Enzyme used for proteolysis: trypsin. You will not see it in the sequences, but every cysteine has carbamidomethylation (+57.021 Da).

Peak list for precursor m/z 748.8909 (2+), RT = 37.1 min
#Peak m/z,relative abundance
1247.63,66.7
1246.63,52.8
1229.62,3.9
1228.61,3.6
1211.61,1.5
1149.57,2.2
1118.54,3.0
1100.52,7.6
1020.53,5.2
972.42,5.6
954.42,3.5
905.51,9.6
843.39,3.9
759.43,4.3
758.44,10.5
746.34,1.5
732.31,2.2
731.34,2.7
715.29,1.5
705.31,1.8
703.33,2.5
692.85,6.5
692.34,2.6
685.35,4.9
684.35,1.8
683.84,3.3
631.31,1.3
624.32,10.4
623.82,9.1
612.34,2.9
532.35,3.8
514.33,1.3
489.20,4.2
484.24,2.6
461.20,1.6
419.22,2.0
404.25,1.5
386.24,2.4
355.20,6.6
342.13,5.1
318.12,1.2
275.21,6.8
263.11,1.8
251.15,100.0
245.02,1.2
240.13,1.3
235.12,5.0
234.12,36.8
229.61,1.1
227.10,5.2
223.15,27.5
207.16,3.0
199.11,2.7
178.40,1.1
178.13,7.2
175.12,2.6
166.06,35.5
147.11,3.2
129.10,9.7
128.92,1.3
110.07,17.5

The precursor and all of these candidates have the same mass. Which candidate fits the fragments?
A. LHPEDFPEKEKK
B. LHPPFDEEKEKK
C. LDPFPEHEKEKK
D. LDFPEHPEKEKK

Answer: A
Matching the b and y ions to the spectrum gives 12 for A, 9 for B, 5 for C and 6 for D.

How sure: 0.99
Peak annotations:
ion	m/z
imm(H)	110.07
y1-H2O	129.10
y1	147.11
int(PE-CO)	199.11
a2	223.15
int(PE)	227.10
b2	251.15
y2	275.21
int(PED)	342.13
int(PEK)	355.20
y3-H2O	386.24
y3	404.25
int(PEKE)	484.24
int(PEDF)	489.20
y4-H2O	514.33
y4	532.35
int(PEKEK)	612.34
y10++	623.82
y10++ M+1	624.32
y11-NH3++	683.84
y11++	692.34
int(PEDFPE)	715.29
y6	758.44
y7	905.51
y8	1020.53
y9	1149.57
y10-H2O	1228.61
y10-H2O M+1	1229.62
y10	1246.63
y10 M+1	1247.63